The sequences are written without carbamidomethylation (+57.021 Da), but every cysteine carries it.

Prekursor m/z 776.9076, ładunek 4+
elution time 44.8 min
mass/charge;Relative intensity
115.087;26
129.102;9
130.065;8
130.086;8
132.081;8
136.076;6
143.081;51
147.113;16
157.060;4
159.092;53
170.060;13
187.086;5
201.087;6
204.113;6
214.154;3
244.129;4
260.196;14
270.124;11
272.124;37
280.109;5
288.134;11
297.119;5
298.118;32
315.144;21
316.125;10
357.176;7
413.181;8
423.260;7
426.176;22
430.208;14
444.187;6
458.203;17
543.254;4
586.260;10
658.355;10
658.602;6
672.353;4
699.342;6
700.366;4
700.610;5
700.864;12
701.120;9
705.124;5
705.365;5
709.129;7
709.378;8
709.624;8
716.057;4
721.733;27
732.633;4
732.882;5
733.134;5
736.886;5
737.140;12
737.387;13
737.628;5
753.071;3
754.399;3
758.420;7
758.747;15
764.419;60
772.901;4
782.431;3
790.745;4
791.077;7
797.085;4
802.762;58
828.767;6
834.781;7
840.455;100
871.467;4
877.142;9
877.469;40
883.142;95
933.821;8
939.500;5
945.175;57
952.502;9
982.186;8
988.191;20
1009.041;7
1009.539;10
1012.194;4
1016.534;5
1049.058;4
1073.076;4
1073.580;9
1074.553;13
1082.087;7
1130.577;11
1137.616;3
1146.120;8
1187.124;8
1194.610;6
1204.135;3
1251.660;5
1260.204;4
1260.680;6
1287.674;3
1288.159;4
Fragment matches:
147.113: y1
260.196: y2
423.260: y3
1082.087: y19^2
721.733: y19^3
1146.120: y20^2
764.419: y20^3
802.762: y21^3
840.455: y22^3
883.142: y23^3
945.175: y24^3
709.129: y24^4
988.191: y25^3
143.081: b2
272.124: b3
458.203: b4
586.260: b5
699.342: b6
129.102: y1-18
130.086: y1-17
1073.580: y19-17^2
1137.616: y20-17^2
1251.660: y22-17^2
115.087: a2
244.129: a3
430.208: a4
201.087: int AE
315.144: int WQ
357.176: int QLD
426.176: int EWQ-18
444.187: int EWQ
543.254: int WQLD
136.076: imm(Y)
159.092: imm(W)
709.378: y24^4 iso1
709.624: y24^4 iso2
Shortlist:
  AAEWQLDQPSWSGRLRITAKGQMAYIK: 90%
Modifications: none
Chemical formula: C139H218N40O39S
Calculated mass: 3103.6026 Da
Precursor error: -0.4 ppm
Intensity explained: 63%
Backbone bonds with an ion: 10 of 26
Source protein: Adaptin ear-binding coat-associated protein 2 (NECAP2, Q9NVZ3)
Position in protein: 32-58
Species: Homo sapiens
Observed mass: 3103.601 Da

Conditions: The sample was taken from Homo sapiens. Peptides were generated by digestion with trypsin. How were the ions fragmented? By HCD.